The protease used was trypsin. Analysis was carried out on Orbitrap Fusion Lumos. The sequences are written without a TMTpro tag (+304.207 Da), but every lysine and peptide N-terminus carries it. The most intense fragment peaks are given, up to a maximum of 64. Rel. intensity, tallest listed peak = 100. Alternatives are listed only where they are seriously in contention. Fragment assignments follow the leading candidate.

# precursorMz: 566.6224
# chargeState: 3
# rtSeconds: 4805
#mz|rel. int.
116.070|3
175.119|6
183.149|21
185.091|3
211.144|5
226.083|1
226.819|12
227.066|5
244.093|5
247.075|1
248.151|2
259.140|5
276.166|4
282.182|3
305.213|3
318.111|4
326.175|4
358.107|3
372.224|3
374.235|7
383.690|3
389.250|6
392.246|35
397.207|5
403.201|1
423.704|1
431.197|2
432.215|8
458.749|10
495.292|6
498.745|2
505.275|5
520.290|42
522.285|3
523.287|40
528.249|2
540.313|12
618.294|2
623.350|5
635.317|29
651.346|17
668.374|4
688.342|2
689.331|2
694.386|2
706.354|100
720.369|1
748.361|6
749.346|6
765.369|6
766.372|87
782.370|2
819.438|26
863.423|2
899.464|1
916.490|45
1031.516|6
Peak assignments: {"y1 +R": 175.119, "y2 +T": 276.166, "y3 +L": 389.250, "y4 +M": 520.290, "y5 +D": 635.317, "y6 +A": 706.354, "y7 +I": 819.438, "b1 +S": 392.246, "b2 +M": 523.287, "b3 +Q": 651.346, "b4 +D": 766.372, "y2-NH3": 259.140, "y3-NH3": 372.224, "y5-NH3": 618.294, "y6-H2O": 688.342, "y6-NH3": 689.331, "b2-H2O": 505.275, "b4-H2O": 748.361, "b4-NH3": 749.346, "a2": 495.292, "a3": 623.350, "internal QD": 244.093, "internal DM": 247.075, "internal ADM": 318.111, "internal IADM": 431.197, "tag ion": 305.213}
Best candidate: SMQDP(ox)IADMLTR
Est. probability: 0.55
Next best: SM(ox)QDPIADMLTR 0.40
Too few site-determining ions to place the modification firmly.
Measured neutral mass: 1696.845 Da